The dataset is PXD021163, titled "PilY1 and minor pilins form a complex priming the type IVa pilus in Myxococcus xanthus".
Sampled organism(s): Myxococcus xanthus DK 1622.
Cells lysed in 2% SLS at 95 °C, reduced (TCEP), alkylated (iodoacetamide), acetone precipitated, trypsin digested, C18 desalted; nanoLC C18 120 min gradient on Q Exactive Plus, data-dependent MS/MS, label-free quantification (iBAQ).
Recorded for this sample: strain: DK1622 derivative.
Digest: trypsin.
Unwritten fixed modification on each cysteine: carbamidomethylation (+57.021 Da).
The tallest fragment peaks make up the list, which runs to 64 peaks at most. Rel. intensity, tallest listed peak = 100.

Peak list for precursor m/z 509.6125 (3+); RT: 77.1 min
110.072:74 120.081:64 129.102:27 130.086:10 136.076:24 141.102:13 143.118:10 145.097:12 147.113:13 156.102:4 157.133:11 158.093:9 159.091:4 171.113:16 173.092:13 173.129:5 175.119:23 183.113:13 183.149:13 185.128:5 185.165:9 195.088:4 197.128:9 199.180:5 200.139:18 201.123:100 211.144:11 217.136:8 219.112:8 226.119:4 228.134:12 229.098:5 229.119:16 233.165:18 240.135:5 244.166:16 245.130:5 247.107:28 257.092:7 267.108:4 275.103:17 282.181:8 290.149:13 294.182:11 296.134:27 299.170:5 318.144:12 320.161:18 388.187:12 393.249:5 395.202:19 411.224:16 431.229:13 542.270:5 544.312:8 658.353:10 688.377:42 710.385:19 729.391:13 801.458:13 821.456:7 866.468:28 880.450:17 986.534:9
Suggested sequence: DITAFIGVSIEHPK
Certainty: 90%
Calculated monoisotopic mass: 1525.8140 Da
Error: +1.1 ppm
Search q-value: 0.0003
Protein's organism: Myxococcus xanthus
Residues whose order the peaks leave open: D1-I2, T3-I6, G7-V8, S9-H12
Ion assignments:
110.072 74 immonium H
120.081 64 immonium F
129.102 27 y1-H2O
130.086 10 y1-NH3
136.076 24 unassigned
141.102 13 unassigned
143.118 10 unassigned
145.097 12 unassigned
147.113 13 y1
156.102 4 unassigned
157.133 11 unassigned
158.093 9 unassigned
159.091 4 unassigned
171.113 16 unassigned
173.092 13 unassigned
173.129 5 unassigned
175.119 23 unassigned
183.113 13 unassigned
183.149 13 unassigned
185.128 5 unassigned
185.165 9 unassigned
195.088 4 unassigned
197.128 9 unassigned
199.180 5 unassigned
200.139 18 unassigned
201.123 100 a2
211.144 11 unassigned
217.136 8 unassigned
219.112 8 unassigned
226.119 4 unassigned
228.134 12 unassigned
229.098 5 unassigned
229.119 16 b2
233.165 18 unassigned
240.135 5 unassigned
244.166 16 y2
245.130 5 unassigned
247.107 28 unassigned
257.092 7 unassigned
267.108 4 unassigned
275.103 17 unassigned
282.181 8 unassigned
290.149 13 unassigned
294.182 11 unassigned
296.134 27 unassigned
299.170 5 unassigned
318.144 12 unassigned
320.161 18 int TAF
388.187 12 unassigned
393.249 5 unassigned
395.202 19 unassigned
411.224 16 unassigned
431.229 13 unassigned
542.270 5 unassigned
544.312 8 unassigned
658.353 10 unassigned
688.377 42 unassigned
710.385 19 y6
729.391 13 unassigned
801.458 13 unassigned
821.456 7 unassigned
866.468 28 y8
880.450 17 unassigned
986.534 9 unassigned